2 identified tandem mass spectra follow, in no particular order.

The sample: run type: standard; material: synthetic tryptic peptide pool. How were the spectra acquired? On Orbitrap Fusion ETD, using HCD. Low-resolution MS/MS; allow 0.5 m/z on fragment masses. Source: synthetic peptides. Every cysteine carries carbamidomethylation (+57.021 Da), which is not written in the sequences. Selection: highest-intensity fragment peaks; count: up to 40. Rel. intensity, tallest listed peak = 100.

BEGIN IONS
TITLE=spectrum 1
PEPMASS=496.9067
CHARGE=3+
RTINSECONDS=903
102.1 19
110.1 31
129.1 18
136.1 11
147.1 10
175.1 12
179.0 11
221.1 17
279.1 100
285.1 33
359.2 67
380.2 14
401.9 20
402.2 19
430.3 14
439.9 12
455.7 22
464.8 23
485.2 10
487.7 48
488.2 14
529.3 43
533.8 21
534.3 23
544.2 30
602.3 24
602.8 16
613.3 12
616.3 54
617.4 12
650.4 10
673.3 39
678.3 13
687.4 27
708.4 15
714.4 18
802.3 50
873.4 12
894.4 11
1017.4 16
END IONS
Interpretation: DEKRSAEGSPGAER
Confidence: probable, 90%
PTMs: none
Precursor error: +1.2 ppm
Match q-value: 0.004
Assigned peaks:
y6 or b5	616.3
y8	802.3
y5 or b4	529.3
y7	673.3
b6 or y13++	687.4
y8++	401.9
y13-H2O++	678.3
y9 or b8	873.4
y1	175.1

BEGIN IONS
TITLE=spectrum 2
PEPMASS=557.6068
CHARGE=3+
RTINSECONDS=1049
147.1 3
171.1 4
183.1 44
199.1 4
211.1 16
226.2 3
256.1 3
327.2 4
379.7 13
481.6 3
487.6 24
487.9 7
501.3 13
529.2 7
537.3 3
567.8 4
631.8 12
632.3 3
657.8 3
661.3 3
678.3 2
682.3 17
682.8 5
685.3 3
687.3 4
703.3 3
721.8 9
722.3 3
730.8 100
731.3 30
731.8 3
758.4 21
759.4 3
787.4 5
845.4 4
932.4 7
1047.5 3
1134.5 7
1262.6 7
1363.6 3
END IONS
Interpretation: PLPTGASDSSPCPKEK
Confidence: probable, 90%
PTMs: only the fixed ones
Precursor error: +0.3 ppm
Assigned peaks:
y14++	730.8
a2	183.1
y14+++	487.6
y6	758.4
y13++	682.3
b2	211.1
y6++	379.7
y4	501.3
y12++	631.8
y14-H2O++	721.8
y12	1262.6
y10	1134.5
y8	932.4
y15++	787.4
y7	845.4
y10++	567.8
y9	1047.5
y13	1363.6
y6 13C	759.4
b6	537.3
y1	147.1
y5	661.3